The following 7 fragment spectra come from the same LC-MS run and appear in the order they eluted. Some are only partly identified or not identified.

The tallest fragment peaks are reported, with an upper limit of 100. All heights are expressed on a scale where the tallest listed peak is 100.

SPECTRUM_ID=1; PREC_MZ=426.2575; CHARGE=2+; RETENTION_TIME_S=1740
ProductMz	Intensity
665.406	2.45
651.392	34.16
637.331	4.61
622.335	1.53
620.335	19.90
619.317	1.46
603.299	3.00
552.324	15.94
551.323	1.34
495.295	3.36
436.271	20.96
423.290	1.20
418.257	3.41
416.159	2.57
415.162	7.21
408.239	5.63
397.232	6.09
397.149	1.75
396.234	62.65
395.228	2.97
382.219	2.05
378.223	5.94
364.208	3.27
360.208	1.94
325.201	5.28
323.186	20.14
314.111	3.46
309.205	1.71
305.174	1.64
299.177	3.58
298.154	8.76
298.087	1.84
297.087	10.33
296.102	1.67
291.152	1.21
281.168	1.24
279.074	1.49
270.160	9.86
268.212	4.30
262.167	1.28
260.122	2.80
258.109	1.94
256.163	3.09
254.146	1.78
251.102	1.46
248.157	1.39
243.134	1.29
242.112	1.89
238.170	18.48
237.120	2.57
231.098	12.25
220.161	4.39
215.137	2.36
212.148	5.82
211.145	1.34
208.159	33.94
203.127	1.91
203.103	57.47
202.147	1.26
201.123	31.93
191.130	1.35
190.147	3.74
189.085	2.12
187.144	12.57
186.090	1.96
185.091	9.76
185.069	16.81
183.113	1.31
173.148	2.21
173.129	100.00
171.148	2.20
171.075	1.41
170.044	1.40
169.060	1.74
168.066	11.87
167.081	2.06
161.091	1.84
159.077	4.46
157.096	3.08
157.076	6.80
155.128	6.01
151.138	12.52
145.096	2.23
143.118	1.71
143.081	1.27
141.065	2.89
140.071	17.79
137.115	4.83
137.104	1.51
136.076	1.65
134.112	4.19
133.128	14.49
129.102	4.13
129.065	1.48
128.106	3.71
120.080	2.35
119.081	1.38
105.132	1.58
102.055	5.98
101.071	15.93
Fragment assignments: 137.115 = y1-H2O; 155.128 = y1; 173.129 = a2; 183.113 = b2-H2O; 201.123 = b2; 212.148 = y2; 242.112 = int. PSG; 248.157 = y5^2; 281.168 = y3-H2O; 299.177 = y3; 378.223 = y4-H2O; 396.234 = y4; 552.324 = y6; 651.392 = y7
Candidate peptides: {"TVVGVPSGK(+8)": 0.99}
Elemental formula: C31[13C]6H66N8[15N]2O12; Protein's organism: Homo sapiens; Precursor neutral mass: 850.500 Da; Stretches of unproven order: T1-V2

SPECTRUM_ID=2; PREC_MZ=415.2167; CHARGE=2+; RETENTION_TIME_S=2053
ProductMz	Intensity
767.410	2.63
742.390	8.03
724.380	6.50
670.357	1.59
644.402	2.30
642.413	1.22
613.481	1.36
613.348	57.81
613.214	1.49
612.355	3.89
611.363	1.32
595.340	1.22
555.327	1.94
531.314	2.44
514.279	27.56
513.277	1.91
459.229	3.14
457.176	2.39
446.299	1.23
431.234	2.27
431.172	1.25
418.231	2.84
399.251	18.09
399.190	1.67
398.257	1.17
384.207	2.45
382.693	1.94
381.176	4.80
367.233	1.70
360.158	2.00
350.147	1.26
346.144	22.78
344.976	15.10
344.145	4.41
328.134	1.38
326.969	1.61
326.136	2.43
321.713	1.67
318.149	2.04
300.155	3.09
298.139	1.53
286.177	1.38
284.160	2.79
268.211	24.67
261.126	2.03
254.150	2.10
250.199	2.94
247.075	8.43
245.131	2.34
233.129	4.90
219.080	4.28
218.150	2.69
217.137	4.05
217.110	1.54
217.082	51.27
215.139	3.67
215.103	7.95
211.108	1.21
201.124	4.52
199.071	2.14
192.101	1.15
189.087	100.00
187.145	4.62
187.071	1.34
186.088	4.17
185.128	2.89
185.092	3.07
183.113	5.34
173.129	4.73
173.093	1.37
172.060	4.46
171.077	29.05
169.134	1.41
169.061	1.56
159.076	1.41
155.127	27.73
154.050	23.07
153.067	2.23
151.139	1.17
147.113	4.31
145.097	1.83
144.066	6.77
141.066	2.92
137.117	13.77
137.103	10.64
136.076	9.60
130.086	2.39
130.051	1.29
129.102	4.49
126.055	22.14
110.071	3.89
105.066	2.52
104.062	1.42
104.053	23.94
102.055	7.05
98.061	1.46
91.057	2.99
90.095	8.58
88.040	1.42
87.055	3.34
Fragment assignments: 88.040 = D immonium; 102.055 = E immonium; 104.053 = M immonium; 137.117 = y1-H2O; 155.127 = y1; 189.087 = a2; 199.071 = b2-H2O; 215.103 = int. VD; 217.082 = b2; 217.137 = int. ML-CO; 219.080 = int. DM-CO; 245.131 = int. ML; 247.075 = int. DM; 250.199 = y2-H2O; 268.211 = y2; 298.139 = b3-H2O; 326.136 = int. EVD-H2O; 344.145 = int. EVD; 346.144 = int. VDM; 360.158 = int. DML; 399.251 = y3; 459.229 = int. VDML; 514.279 = y4; 595.340 = y5-H2O; 613.348 = y5; 724.380 = y6-H2O; 742.390 = y6
Candidate peptides: {"SEVDMLK(+8)": 0.99}
Elemental formula: C28[13C]6H60N6[15N]2O13S; Precursor neutral mass: 828.419 Da; Stretches of unproven order: none

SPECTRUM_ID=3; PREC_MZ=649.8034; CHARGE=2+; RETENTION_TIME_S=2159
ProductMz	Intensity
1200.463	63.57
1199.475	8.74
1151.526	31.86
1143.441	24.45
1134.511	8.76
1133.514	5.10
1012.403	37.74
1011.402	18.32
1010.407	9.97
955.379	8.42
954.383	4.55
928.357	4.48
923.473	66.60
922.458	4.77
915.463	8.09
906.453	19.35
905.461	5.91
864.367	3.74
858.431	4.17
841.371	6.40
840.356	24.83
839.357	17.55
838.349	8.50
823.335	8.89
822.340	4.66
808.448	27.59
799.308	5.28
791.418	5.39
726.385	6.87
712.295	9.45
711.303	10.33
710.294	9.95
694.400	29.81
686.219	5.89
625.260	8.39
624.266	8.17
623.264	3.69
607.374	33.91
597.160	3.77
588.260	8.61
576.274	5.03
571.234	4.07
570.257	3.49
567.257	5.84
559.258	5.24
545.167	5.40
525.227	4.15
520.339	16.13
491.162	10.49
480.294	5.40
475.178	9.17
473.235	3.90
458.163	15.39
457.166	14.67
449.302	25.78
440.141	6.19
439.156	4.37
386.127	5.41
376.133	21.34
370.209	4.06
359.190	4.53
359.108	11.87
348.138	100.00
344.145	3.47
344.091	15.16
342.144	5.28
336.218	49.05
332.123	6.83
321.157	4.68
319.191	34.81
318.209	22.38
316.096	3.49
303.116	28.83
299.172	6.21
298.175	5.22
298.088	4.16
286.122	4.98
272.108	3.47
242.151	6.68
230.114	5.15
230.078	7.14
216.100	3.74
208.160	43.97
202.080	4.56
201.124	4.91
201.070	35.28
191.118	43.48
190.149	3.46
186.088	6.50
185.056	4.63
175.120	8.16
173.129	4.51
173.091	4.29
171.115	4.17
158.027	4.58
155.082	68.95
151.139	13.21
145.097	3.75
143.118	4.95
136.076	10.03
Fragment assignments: 151.139 = y1; 186.088 = int. QG; 190.149 = y2-H2O; 202.080 = int. NS; 208.160 = y2; 230.078 = int. DN; 242.151 = int. IQ; 299.172 = int. IQG; 316.096 = int. C[+125.0477]D-CO; 318.209 = y3-H2O; 319.191 = y3-NH3; 336.218 = y3; 344.091 = int. C[+125.0477]D; 348.138 = a2; 359.190 = int. SSAI; 370.209 = int. AIQG; 376.133 = b2; 449.302 = y4; 491.162 = b3; 520.339 = y5; 545.167 = int. C[+125.0477]DNS; 567.257 = y10-H2O^2; 576.274 = y10^2; 607.374 = y6; 694.400 = y7; 791.418 = y8-NH3; 808.448 = y8; 905.461 = y9-H2O; 906.453 = y9-NH3; 923.473 = y9; 1133.514 = y10-H2O; 1134.511 = y10-NH3; 1151.526 = y10
Candidate peptides: {"FC[+125.0477]DNSSAIQGK[+4.0251]": 0.90}
Protein's organism: Homo sapiens; Precursor neutral mass: 1297.592 Da

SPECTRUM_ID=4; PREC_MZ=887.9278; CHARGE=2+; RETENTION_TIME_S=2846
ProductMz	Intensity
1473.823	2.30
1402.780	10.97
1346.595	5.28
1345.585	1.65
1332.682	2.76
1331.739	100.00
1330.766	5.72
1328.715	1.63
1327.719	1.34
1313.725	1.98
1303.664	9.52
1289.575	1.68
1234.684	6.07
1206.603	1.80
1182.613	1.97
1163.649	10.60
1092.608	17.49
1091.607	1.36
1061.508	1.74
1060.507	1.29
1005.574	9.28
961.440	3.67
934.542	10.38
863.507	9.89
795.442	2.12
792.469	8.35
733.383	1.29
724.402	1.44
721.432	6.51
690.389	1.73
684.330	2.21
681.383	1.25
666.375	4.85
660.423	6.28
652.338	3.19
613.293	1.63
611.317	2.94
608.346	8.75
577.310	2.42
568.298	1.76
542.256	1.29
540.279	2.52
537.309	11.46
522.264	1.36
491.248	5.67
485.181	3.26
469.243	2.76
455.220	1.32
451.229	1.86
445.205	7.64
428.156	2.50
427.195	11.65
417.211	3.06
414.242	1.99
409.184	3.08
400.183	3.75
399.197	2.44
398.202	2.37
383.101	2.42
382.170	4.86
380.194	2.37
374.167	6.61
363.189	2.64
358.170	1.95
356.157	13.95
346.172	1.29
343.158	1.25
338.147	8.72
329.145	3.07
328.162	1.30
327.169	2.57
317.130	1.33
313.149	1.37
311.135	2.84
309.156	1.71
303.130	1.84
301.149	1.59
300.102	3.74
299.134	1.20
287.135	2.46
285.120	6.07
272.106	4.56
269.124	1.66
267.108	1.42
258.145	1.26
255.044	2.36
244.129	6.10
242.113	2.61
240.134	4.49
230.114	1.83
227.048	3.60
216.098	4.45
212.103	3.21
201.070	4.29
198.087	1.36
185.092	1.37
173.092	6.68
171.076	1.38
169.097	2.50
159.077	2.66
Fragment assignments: 173.092 = b2; 244.129 = b3; 414.242 = y4; 577.310 = y5; 652.338 = y12^2; 690.389 = y6; 1206.603 = y11; 1303.664 = y12
Candidate peptides: {"TAAC[+125.0477]PNSSEVLYTSAK[+8.0142]": 0.60}
Precursor neutral mass: 1773.841 Da

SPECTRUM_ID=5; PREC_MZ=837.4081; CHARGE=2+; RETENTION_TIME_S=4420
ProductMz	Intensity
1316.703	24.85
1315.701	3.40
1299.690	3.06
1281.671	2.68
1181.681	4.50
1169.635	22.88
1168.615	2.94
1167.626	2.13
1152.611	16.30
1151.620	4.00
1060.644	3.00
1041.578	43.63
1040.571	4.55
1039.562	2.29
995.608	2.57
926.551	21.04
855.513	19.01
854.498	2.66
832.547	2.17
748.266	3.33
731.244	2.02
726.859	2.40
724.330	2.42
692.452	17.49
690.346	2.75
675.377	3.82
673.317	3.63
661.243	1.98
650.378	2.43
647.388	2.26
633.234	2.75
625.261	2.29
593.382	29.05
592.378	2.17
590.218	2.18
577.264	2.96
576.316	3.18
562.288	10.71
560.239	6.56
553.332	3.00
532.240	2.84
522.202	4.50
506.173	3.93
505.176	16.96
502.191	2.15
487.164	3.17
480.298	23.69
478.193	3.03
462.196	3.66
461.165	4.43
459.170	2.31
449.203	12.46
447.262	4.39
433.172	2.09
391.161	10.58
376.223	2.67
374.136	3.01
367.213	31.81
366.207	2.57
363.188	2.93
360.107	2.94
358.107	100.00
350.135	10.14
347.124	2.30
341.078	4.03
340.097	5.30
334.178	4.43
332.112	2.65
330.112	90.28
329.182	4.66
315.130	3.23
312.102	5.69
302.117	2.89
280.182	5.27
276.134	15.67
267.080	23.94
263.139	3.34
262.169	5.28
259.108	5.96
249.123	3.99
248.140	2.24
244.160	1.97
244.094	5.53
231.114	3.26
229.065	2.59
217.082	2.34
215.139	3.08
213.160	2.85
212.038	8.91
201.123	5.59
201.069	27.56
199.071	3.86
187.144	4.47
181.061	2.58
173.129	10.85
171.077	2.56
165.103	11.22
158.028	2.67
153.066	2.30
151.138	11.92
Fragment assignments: 151.138 = y1; 173.129 = int. LS-CO; 199.071 = int. SE-H2O; 201.069 = a1; 201.123 = int. LS; 213.160 = int. VL; 217.082 = int. SE; 244.094 = int. QD; 248.140 = int. FQ-CO; 262.169 = y2-H2O; 263.139 = int. YV; 276.134 = int. FQ; 280.182 = y2; 315.130 = int. QDA; 330.112 = a2; 334.178 = int. AYV; 340.097 = b2-H2O; 350.135 = int. DAY; 358.107 = b2; 367.213 = y3; 376.223 = int. YVL; 391.161 = int. FQD; 447.262 = int. AYVL; 449.203 = int. DAYV; 462.196 = int. FQDA; 478.193 = int. QDAY; 480.298 = y4; 487.164 = b3-H2O; 505.176 = b3; 576.316 = y10-H2O^2; 593.382 = y5; 633.234 = b4; 692.452 = y6; 748.266 = b5; 855.513 = y7; 926.551 = y8; 1041.578 = y9; 1151.620 = y10-H2O; 1152.611 = y10-NH3; 1169.635 = y10; 1299.690 = y11-NH3; 1316.703 = y11
Candidate peptides: {"C[+125.0477]EFQDAYVLLSEK[+4.0251]": 0.90}
Protein's organism: Homo sapiens; Precursor neutral mass: 1672.802 Da

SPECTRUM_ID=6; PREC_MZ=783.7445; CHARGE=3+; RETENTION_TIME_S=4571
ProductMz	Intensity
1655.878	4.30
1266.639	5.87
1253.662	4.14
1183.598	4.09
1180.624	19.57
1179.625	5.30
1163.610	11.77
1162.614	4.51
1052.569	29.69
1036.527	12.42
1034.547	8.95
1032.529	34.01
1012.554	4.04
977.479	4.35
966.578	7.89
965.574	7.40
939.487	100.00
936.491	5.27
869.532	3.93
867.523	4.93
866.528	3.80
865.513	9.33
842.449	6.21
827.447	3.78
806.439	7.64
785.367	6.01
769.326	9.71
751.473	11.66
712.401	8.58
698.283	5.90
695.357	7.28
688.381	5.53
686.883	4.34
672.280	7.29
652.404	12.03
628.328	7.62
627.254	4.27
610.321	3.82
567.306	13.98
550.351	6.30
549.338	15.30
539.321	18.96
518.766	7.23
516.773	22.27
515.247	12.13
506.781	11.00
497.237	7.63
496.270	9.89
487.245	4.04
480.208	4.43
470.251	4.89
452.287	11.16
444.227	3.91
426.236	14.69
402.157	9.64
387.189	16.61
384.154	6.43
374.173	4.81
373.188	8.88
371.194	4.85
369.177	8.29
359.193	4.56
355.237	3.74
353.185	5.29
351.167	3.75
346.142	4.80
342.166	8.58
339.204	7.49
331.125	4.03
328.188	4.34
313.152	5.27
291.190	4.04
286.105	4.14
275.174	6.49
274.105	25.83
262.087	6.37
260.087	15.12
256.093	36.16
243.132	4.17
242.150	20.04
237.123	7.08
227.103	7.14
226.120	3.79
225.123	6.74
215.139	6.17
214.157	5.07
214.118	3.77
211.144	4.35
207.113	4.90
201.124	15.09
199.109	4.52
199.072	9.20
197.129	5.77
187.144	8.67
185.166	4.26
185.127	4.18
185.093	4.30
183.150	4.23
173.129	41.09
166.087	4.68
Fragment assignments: 185.093 = b2; 313.152 = b3; 426.236 = b4; 516.773 = y9^2; 539.321 = b5; 652.404 = b6; 751.473 = b7; 806.439 = y7; 865.513 = b8; 1012.554 = b9; 1032.529 = y9; 1266.639 = y11
Candidate peptides: {"SPQLILVNM[+15.9949]ASFPEC[+125.0477]TAAAIK[+4.0251]": 0.90}
Protein's organism: Homo sapiens; Precursor neutral mass: 2348.212 Da

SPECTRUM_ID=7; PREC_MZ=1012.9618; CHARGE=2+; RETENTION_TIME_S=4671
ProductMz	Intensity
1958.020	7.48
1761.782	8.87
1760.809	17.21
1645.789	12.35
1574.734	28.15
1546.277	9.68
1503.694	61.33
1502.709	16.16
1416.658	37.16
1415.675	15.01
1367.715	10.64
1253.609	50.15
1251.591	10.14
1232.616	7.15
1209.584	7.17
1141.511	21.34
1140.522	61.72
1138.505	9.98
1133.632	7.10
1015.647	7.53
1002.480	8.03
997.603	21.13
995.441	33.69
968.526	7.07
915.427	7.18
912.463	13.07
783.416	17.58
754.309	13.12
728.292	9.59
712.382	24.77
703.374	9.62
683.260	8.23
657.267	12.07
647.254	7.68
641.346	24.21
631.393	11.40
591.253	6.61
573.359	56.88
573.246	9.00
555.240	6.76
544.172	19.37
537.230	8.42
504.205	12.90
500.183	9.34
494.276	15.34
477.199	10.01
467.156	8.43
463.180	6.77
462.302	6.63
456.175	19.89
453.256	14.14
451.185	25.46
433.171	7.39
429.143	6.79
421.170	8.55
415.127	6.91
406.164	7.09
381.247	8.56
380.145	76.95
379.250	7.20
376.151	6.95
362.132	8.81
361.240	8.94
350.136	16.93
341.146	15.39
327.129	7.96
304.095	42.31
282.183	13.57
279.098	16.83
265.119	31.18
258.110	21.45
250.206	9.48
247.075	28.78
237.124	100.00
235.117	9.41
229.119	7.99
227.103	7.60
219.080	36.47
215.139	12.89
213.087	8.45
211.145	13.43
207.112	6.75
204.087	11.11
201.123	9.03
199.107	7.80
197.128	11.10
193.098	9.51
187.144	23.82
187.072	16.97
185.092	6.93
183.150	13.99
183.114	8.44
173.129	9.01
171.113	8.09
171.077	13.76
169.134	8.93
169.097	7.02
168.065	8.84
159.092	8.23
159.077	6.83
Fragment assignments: 159.077 = int. AS; 187.072 = int. DA; 201.123 = int. EV-CO; 229.119 = int. EV; 237.124 = a2; 250.206 = y2; 258.110 = int. DAA; 265.119 = b2; 279.098 = int. YD; 350.136 = int. YDA; 361.240 = y3-H2O; 362.132 = b3-H2O; 379.250 = y3; 380.145 = b3; 421.170 = int. YDAA; 429.143 = int. C[+125.0477]EA; 433.171 = b4-H2O; 451.185 = b4; 463.180 = int. AFDE; 494.276 = y4; 500.183 = int. C[+125.0477]EAA; 504.205 = b5-H2O; 641.346 = y5; 712.382 = y6; 754.309 = b7-H2O; 783.416 = y7; 912.463 = y8; 1140.522 = y9; 1253.609 = y10; 1416.658 = y11; 1503.694 = y12; 1574.734 = y13; 1645.789 = y14; 1760.809 = y15
Candidate peptides: {"TYDAASYIC[+125.0477]EAAFDEVK[+4.0251]": 0.90}
Protein's organism: Homo sapiens; Precursor neutral mass: 2023.909 Da

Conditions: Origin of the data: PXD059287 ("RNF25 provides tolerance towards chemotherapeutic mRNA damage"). Source organism: Homo sapiens. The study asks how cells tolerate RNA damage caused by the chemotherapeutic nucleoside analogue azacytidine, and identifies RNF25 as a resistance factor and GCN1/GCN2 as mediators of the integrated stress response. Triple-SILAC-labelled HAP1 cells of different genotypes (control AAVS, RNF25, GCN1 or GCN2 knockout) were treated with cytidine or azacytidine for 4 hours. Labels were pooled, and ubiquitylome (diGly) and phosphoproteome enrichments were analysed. Sample details: strain: HAP1; material: cells; dose: 5 µM; time: 4 hours; extract: diGly (ubiquitin remnant) peptide enrichment. The peptides come from proteins digested with trypsin. Acquisition: HCD on Q Exactive Plus.